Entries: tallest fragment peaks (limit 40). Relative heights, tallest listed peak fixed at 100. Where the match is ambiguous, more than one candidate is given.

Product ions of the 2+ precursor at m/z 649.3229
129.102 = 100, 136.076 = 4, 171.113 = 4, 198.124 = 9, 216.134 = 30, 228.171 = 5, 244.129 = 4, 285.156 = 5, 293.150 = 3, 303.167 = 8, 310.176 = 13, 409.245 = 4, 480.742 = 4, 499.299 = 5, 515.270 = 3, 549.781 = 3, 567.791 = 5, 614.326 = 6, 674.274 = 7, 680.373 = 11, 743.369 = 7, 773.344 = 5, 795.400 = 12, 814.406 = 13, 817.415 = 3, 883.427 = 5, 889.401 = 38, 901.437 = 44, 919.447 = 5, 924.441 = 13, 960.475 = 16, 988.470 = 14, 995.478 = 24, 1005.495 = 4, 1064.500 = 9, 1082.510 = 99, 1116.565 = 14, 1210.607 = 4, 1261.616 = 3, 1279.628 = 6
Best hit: SKSAEDRDVKY
Reliability: very strong, 99%
Formula: C54H88N16O21
Precursor mass error: +0.2 ppm
Share of listed intensity explained: 60%
Protein: Nucleolar GTP-binding protein 2 (ngp-1, Q9XXN4)
Location: 180-190
Precursor neutral mass: 1296.631 Da
Cleavage: one end was not made by the enzyme
Marked peaks: [(136.08, "imm. Y"), (198.12, "b2-18"), (216.13, "b2"), (228.17, "VK internal"), (285.16, "b3-18"), (293.15, "y2-17"), (303.17, "b3"), (310.18, "y2"), (409.25, "y3"), (499.30, "RDVK internal"), (549.78, "b10-18(2+)"), (680.37, "y5"), (795.40, "y6"), (889.40, "b8"), (924.44, "y7"), (960.48, "a9"), (988.47, "b9"), (995.48, "y8"), (1064.50, "y9-18"), (1082.51, "y9"), (1116.57, "b10"), (1210.61, "y10")]

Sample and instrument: The sample is from Caenorhabditis elegans. Recorded for this sample: strain: syp-4::ha(ie29); gfp::cosa-1(meIs8); genotype: HA-tagged SYP-4, GFP-tagged COSA-1; material: meiotic nuclei from germline; time: young adult (48 hours after L1); medium: peptone-enriched nematode growth medium with E. coli OP50; treatment: bait: anti-HA antibody (SYP-4::HA); extract: anti-HA immunoprecipitation, in-gel digestion. enzyme=chymotrypsin.